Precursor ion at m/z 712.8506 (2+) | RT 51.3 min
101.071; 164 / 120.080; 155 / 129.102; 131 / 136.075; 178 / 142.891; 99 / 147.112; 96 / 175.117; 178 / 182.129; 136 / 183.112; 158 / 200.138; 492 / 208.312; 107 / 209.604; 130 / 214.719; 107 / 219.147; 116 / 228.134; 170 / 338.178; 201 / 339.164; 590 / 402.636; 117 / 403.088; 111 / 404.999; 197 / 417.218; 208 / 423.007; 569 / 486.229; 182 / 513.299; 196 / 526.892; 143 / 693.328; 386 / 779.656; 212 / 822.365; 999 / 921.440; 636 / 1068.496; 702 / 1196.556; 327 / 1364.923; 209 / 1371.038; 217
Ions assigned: 175.117 -> y1 +R; 417.218 -> y4 +GAN; 693.328 -> y6 +FE; 822.365 -> y7 +E; 921.440 -> y8 +V; 1068.496 -> y9 +F; 1196.556 -> y10 +Q; 228.134 -> b2 +QV; 338.178 -> b3-H2O; 339.164 -> b3-NH3; 486.229 -> b4-NH3; 101.071 -> a1; 200.138 -> a2; 120.080 -> immonium F
Candidates, best first:
- QVQFVEFEGANR isolated at M+1 (firm, 99%)
Modifications: none
Theoretical neutral mass: 1422.6892 Da
Intensity explained: 63%
Backbone bonds with an ion: 7 of 11
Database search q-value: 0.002
Protein match: Serine aminopeptidase S33 domain-containing protein (GSPATT00016944001, A0DHP0)
Protein positions: 36-47
Protein's organism: Paramecium tetraurelia
Observed mass: 1423.687 Da (M+1 peak)

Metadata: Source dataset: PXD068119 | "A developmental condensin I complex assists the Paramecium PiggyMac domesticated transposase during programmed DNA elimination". Species: Paramecium tetraurelia. The proteins had been digested by trypsin. Which instrument? timsTOF Pro 2.